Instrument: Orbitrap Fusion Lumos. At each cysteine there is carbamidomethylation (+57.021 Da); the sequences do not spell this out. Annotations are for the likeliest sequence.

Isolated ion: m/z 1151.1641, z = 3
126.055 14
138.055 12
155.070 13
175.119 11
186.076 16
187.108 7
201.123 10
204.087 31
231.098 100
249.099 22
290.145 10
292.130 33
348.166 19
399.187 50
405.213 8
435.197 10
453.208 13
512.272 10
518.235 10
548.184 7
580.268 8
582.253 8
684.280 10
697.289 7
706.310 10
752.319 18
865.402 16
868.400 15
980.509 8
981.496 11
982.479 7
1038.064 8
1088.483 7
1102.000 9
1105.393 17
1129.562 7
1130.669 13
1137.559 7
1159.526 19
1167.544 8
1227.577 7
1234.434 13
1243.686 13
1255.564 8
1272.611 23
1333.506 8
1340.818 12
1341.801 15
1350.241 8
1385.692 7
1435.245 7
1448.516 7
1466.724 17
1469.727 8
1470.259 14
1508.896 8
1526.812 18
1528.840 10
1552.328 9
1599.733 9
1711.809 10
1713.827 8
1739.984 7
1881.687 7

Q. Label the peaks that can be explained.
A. 175.119 (y1+ +R) | 290.145 (y2+ +D) | 453.208 (y3+ +Y) | 582.253 (y4+ +E) | 1105.393 (y8+) | 1234.434 (y9+ +E) | 1333.506 (y10+ +V) | 1448.516 (y11+ +D) | 292.130 (b2+ +YQ) | 405.213 (b3+ +L) | 1088.483 (b9+) | 1159.526 (b10+ +A) | 1272.611 (b11+ +L) | 1385.692 (b12+ +I) | 435.197 (y3-H2O+) | 684.280 (PNEDLD internal)

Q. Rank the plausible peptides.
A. YQLPNEDLDALISVSTDEDVENM[+15.9949]M[+15.9949]DEYDR 99%

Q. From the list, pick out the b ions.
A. b2, b3, b9, b10, b11 and b12.

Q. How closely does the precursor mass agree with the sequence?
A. We calculate m/z 1151.1607, so the error is +2.9 ppm.

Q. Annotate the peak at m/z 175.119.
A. The ion observed at m/z 175.119 is y1+. It represents the last residue (R), charge 1+.

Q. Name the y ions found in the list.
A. y1, y2, y3, y4, y8, y9, y10 and y11.